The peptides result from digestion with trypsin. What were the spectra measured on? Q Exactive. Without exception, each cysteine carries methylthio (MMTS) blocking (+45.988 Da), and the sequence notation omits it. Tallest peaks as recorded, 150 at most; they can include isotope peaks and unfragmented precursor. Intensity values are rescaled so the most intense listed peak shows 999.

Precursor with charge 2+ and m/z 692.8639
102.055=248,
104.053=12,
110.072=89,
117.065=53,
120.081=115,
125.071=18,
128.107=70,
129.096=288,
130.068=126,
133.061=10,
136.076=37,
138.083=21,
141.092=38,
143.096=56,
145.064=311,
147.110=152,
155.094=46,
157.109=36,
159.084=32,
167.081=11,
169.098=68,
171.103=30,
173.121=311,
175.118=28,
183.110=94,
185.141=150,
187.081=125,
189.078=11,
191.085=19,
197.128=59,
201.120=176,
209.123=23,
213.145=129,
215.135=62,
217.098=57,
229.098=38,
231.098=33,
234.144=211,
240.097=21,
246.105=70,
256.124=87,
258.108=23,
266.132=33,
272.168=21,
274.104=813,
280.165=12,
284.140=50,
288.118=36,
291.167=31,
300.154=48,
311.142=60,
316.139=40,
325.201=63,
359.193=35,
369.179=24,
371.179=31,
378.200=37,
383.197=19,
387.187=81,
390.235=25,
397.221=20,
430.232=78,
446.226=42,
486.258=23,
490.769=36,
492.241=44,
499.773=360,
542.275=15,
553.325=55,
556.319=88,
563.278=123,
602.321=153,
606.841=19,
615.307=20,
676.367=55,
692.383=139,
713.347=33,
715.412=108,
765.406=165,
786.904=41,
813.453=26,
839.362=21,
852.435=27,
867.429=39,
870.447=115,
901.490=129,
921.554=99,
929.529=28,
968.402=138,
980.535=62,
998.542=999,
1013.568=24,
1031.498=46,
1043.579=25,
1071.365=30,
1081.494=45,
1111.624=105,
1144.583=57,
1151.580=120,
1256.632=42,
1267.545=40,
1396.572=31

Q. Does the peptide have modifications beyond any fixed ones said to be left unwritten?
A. No modification to report.

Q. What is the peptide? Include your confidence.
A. SGELPWLRPDSK, 0.99

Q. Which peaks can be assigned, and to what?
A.
147.110,y1
234.144,y2
446.226,y4
602.321,y5
715.412,y6
901.490,y7
998.542,y8
499.773,y8++
1111.624,y9
556.319,y9++
274.104,b3
387.187,b4
1151.580,b10
980.535,y8-H2O
490.769,y8-H2O++
369.179,b4-H2O
765.406,b7-H2O
117.065,a2
246.105,a3
359.193,a4
284.140,int PW
300.154,int GEL
397.221,int LPW
553.325,int PWLR
102.055,imm. E

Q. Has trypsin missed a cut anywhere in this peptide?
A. No site was missed.

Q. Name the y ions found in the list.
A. y1, y2, y4, y5, y6, y7, y8 and y9.

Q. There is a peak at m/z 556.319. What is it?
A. That's y9++ at m/z 556.319, in other words the last 9 residues (LPWLRPDSK), charge 2+.